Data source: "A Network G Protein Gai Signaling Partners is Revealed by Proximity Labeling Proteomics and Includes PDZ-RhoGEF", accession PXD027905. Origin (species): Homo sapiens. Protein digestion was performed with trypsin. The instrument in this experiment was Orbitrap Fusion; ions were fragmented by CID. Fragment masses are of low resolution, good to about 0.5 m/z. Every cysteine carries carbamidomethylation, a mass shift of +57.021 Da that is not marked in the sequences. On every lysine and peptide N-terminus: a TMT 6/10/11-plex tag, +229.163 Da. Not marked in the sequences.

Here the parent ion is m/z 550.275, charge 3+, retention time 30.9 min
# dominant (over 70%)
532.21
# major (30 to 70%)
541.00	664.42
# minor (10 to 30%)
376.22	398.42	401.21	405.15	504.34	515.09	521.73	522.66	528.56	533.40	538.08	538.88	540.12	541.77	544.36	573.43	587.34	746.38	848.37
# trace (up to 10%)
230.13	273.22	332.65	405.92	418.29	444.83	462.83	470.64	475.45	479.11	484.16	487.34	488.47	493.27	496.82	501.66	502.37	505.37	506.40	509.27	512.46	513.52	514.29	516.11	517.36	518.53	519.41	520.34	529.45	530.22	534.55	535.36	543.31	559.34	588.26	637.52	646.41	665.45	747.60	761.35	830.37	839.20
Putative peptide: QNDSSSHCQK, 99%
Modifications: only the fixed ones | Formula: C60[13C]8H111N19[15N]2O24S | Calculated monoisotopic mass: 1647.8041 Da | Protein's organism: Homo sapiens | Order not fixed by the main ion series: Q1-D3
Peak annotations: 332.65: y(3)²⁺, 376.22: y(1), 401.21: y(4)²⁺, 444.83: y(5)²⁺, 487.34: y(2)-NH3, 493.27: b(7)²⁺, 504.34: y(2), 505.37: y(2) M+1, 532.21: y(7)²⁺, 544.36: prec-H2O³⁺, 559.34: a(3), 573.43: b(8)²⁺, 587.34: b(3), 588.26: b(3) M+1, 637.52: b(9)²⁺ or y(9)-H2O²⁺, 664.42: y(3), 665.45: y(3) M+1, 761.35: b(5), 830.37: b(6)-H2O, 848.37: b(6)